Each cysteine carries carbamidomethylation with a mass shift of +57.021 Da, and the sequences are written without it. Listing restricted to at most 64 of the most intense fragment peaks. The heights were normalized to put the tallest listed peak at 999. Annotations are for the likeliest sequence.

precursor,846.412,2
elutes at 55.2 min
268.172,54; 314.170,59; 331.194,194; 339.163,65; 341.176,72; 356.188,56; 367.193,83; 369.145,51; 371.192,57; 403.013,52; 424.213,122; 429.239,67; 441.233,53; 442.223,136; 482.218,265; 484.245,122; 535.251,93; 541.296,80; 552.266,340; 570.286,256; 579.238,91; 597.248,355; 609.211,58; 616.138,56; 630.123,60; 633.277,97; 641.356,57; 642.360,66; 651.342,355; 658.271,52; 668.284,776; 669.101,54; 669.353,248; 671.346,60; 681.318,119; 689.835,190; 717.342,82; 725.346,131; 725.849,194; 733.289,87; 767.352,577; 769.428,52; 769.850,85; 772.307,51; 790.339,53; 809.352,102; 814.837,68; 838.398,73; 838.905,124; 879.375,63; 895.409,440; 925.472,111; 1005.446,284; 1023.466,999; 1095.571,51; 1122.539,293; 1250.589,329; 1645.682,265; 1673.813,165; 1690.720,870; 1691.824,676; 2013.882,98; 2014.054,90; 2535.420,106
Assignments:
m/z 314.170: b3
m/z 356.188: internal-QQV
m/z 367.193: y3
m/z 424.213: b4-H2O
m/z 442.223: b4
m/z 482.218: y4
m/z 484.245: internal-QQVQ
m/z 552.266: b5-H2O
m/z 570.286: b5
m/z 579.238: y5-H2O
m/z 597.248: y5
m/z 641.356: a6
m/z 651.342: b6-H2O
m/z 668.284: y6
m/z 669.353: b6
m/z 681.318: y12-NH3++
m/z 689.835: y12++
m/z 725.346: y13++
m/z 725.849: y13++ iso1
m/z 767.352: y7
m/z 895.409: y8
m/z 925.472: b8
m/z 1005.446: y9-H2O
m/z 1023.466: y9
m/z 1095.571: b10
m/z 1122.539: y10
m/z 1250.589: y11
Suggested sequence: ELAQQVQQVADDYGK
Probability: 99%
Other candidates: none
PTMs: none; Bond coverage: 11 of 14; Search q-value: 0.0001; Source protein: RNA helicase (DDX17, A0A3Q1LQN7); Precursor neutral mass: 1690.809 Da; Residues whose order the peaks leave open: E1-L2, Y13-K15

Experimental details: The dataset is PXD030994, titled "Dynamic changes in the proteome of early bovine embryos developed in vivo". Taxon: Bos taurus. Experimental condition: strain: Holstein (donor dams); material: pooled embryos; setting: developed in vivo; time: blastocyst. The protein sample was treated with trypsin for digestion. Instrument of acquisition: timsTOF Pro.